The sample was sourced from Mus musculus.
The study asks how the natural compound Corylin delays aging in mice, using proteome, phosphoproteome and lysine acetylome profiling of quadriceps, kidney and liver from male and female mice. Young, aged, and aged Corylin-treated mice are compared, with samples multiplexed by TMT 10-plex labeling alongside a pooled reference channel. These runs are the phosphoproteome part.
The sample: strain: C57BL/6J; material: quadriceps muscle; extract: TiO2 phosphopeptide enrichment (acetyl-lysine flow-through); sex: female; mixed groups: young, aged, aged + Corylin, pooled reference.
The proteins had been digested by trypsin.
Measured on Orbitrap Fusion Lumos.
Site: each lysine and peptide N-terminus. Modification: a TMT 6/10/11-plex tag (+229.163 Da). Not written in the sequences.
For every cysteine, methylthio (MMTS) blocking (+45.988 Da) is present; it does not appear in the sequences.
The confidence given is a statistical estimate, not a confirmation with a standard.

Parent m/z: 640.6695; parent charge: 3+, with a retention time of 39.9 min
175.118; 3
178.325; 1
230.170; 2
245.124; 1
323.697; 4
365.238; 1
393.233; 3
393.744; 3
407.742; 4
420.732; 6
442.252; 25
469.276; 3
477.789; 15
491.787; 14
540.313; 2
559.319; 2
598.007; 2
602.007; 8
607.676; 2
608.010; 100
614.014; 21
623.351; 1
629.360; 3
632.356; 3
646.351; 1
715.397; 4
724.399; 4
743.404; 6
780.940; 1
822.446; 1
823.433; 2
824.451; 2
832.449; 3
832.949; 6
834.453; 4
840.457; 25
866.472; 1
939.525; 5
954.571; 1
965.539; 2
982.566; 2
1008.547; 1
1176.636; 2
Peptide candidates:
  YPRPAS(+79.97)VPPSPSLSR (confidence 0.99)
Monoisotopic mass: 1918.9869 Da
Intensity explained: 76%
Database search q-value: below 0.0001
Precursor neutral mass: 1918.987 Da
Residues whose order the peaks leave open: P2-R3, P4-A5, P11-S14
Assigned peaks:
175.118; 3 = y1
178.325; 1 = unassigned
230.170; 2 = tag ion
245.124; 1 = y2-NH3
323.697; 4 = b3++
365.238; 1 = a1
393.233; 3 = b1
393.744; 3 = unassigned
407.742; 4 = b5++
420.732; 6 = y8++
442.252; 25 = b6-H3PO4++
469.276; 3 = unassigned
477.789; 15 = unassigned
491.787; 14 = b7-H3PO4++
540.313; 2 = b8-H3PO4++
559.319; 2 = y5
598.007; 2 = unassigned
602.007; 8 = unassigned
607.676; 2 = unassigned
608.010; 100 = p-H3PO4+++
614.014; 21 = unassigned
623.351; 1 = unassigned
629.360; 3 = b3-NH3
632.356; 3 = b10-H3PO4++
646.351; 1 = y6
715.397; 4 = y14-H3PO4++
724.399; 4 = b12-H3PO4++
743.404; 6 = y7
780.940; 1 = b13-H3PO4++
822.446; 1 = y8-H2O
823.433; 2 = y8-NH3
824.451; 2 = b14-H3PO4++
832.449; 3 = unassigned
832.949; 6 = unassigned
834.453; 4 = unassigned
840.457; 25 = y8
866.472; 1 = unassigned
939.525; 5 = y9
954.571; 1 = unassigned
965.539; 2 = unassigned
982.566; 2 = b7-H3PO4
1008.547; 1 = y10-H3PO4
1176.636; 2 = y12-H3PO4